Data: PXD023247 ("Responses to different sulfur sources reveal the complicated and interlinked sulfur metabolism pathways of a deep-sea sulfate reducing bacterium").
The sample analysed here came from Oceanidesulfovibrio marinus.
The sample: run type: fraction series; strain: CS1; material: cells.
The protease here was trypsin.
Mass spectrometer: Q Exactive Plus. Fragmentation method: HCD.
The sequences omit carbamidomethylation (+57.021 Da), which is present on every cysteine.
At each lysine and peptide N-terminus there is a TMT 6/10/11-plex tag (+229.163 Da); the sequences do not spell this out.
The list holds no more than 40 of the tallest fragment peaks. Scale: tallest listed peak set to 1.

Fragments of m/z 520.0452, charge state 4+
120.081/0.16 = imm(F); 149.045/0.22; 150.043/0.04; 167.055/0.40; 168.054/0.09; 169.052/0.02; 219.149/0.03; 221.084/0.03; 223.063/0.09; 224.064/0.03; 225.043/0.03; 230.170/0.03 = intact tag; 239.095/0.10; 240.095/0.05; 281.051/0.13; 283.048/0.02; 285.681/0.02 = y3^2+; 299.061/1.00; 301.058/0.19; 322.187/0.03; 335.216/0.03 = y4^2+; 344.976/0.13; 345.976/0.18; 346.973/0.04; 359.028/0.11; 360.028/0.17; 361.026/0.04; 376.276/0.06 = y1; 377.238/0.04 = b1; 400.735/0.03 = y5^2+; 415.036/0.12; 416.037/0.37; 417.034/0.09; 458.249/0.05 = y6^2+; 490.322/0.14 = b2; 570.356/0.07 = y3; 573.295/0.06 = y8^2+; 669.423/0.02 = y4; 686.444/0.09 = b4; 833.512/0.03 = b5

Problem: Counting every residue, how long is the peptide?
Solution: It contains 14 residues.

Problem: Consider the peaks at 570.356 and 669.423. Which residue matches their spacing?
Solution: Observed 99.067, residue mass 99.068, matched to valine (V).

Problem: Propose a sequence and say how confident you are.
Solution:
  FIPVFVTEN[Deamidated]MVGHK (confidence 0.98)

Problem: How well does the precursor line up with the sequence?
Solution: theoretical_mz=520.0444; error=+1.6 ppm.

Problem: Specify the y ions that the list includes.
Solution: y1, y3, y4, y5, y6 and y8.

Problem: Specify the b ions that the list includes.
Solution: b1, b2, b4 and b5.

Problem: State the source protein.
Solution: Small ribosomal subunit protein uS19 (rpsS, A0A6P1ZCM3), residues 57 to 70.